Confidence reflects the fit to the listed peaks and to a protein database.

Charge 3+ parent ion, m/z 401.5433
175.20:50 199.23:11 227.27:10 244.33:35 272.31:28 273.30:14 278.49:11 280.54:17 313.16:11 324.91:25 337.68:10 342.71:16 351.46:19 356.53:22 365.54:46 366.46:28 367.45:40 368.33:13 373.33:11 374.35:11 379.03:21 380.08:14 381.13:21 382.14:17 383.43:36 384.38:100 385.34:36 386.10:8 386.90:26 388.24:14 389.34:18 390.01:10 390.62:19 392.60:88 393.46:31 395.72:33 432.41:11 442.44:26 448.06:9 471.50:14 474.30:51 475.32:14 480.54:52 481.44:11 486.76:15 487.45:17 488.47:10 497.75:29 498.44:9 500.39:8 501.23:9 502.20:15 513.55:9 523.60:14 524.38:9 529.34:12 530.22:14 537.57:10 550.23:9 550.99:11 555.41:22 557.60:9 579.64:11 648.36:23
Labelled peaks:
mz,ion
244.33,y2 +PK
474.30,y4 +DD
648.36,y5 +C(pam)
324.91,y5^2+
442.44,b4
555.41,b5 +L
278.49,b5^2+
365.54,b6^2+ +C(pam)
480.54,b8^2+ +DD
395.72,parent-18^3+
475.32,y4 iso1
Leading candidate: KIAELC(pam)DDPK
Confidence: very low
Observed mass: 1201.608 Da

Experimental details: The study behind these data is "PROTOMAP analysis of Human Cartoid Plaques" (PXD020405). The sample comes from Homo sapiens. The sample: material: carotid atherosclerotic plaque tissue; clinical group: carotid atherosclerosis; method: SDS-PAGE in-gel tryptic digest, label-free LC-MS/MS; fraction: gel band 4. Digest: trypsin. Which fragmentation method? CID. Low-resolution MS/MS; allow 0.5 m/z on fragment masses.